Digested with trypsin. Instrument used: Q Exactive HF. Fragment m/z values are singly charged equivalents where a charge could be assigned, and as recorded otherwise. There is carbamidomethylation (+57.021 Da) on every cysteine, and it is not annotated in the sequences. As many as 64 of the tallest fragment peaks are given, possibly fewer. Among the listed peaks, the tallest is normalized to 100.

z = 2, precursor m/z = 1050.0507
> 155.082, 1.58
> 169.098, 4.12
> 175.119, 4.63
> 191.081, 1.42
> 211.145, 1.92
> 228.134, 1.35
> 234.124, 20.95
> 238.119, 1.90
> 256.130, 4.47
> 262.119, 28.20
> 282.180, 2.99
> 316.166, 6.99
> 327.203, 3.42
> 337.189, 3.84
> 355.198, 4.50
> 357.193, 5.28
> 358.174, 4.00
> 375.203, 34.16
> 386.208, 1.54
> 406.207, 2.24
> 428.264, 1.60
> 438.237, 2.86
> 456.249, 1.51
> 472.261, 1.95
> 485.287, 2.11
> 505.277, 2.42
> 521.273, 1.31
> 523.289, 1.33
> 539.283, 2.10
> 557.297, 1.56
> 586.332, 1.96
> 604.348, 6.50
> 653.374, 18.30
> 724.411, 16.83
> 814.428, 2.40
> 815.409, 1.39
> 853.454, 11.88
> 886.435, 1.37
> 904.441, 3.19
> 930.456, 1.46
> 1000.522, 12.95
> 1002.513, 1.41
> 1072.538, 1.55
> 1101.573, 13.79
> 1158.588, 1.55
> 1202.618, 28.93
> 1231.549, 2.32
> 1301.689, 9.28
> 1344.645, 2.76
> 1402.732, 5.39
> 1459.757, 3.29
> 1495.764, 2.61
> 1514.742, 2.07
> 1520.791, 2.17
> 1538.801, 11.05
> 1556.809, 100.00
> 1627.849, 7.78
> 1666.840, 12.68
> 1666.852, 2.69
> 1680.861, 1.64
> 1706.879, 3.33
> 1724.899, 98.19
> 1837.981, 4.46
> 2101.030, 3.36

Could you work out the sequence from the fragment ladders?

Precursor m/z 1050.0507 at 2+ works out to 2098.087 Da neutral mass.

y ladder, read from the C-terminal end, beginning with water plus a proton (19.018):
y1 175.119: +156.101 = R
y? 428.264: +253.145 = a gap that may be P + R (this step gives no order)
y? 485.287: +57.023 = G
y? 653.374: +168.087 = a gap that may be A + P (this step gives no order)
y? 724.411: +71.037 = A
y? 853.454: +129.043 = E
y? 1000.522: +147.068 = F
y? 1101.573: +101.051 = T
y? 1202.618: +101.045 = T
y? 1301.689: +99.071 = V
y? 1402.732: +101.043 = T
y? 1459.757: +57.025 = G
y? 1556.809: +97.052 = P
y? 1627.849: +71.040 = A
y? 1724.899: +97.050 = P
y? 1837.981: +113.082 = L/I
From the last y ion to the intact peptide (MH+): 261.11 = a gap that may be F + N (this step gives no order)

b series | from N-terminus | start H+ (1.007):
b2 262.119: +261.112 = a gap that may be F + N (this step gives no order)
b3 375.203: +113.084 = L/I
b4 472.261: +97.058 = P

The steps fix [261.112]LPAPGTVTTFEA[168.087]G[253.145]R, where a mass stands for residues that they leave open. L = Leu or Ile.

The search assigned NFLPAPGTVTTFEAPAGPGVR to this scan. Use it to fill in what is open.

The gap of 261.112 is NF, calculated 261.111.
The gap of 168.087 is PA, calculated 168.090.
The gap of 253.145 is PGV, calculated 253.143.
The peptide's calculated mass is 2098.085 Da.

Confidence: 0.99
Interpreted peaks: internal-PG at 155.08 | internal-PA at 169.10 | y1 at 175.12 | internal-LP at 211.15 | a2 at 234.12 | internal-PGT-H2O at 238.12 | internal-PGT at 256.13 | b2 at 262.12 | internal-LPA at 282.18 | internal-PGTV at 355.20 | b3-H2O at 357.19 | b3-NH3 at 358.17 | b3 at 375.20 | y4 at 428.26 | internal-PGTVT at 456.25 | b4 at 472.26 | y5 at 485.29 | internal-PAPGTV at 523.29 | internal-PGTVTT at 557.30 | y7 at 653.37 | y8 at 724.41 | y17++ at 814.43 | y9 at 853.45 | y10 at 1000.52 | y11 at 1101.57 | y12 at 1202.62 | y13 at 1301.69 | y14 at 1402.73 | y15 at 1459.76 | y16-H2O at 1538.80 | y16 at 1556.81 | y17 at 1627.85 | y18-H2O at 1706.88 | y18 at 1724.90 | y19 at 1837.98